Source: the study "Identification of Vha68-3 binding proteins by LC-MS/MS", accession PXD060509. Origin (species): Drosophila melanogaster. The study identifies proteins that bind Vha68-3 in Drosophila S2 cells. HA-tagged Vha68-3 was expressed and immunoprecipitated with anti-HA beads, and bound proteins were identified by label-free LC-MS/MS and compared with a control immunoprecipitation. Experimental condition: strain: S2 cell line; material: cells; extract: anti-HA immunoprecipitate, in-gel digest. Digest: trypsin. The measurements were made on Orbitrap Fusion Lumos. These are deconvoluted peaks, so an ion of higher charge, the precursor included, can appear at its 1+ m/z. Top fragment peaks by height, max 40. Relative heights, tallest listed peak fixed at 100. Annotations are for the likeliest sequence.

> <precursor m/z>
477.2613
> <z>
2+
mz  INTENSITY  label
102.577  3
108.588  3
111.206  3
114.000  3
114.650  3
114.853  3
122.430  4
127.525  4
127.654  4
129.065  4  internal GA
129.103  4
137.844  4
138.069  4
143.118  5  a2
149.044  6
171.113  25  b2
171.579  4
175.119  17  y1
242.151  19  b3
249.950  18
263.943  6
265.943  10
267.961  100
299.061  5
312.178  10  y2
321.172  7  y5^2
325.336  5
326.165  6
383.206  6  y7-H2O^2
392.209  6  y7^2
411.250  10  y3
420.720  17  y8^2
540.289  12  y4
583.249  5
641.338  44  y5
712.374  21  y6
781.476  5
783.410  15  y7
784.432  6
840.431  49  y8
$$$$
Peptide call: LGAATEVHR - confident, 99%
Chemical formula: C40H68N14O13 | Calculated mass: 952.5090 Da | Mass error: -1.0 ppm | Matched intensity: 55% | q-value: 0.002 | From protein: RNA helicase (Rs1, Q7JQN4) | Location: 691-699 | Taxon: Drosophila melanogaster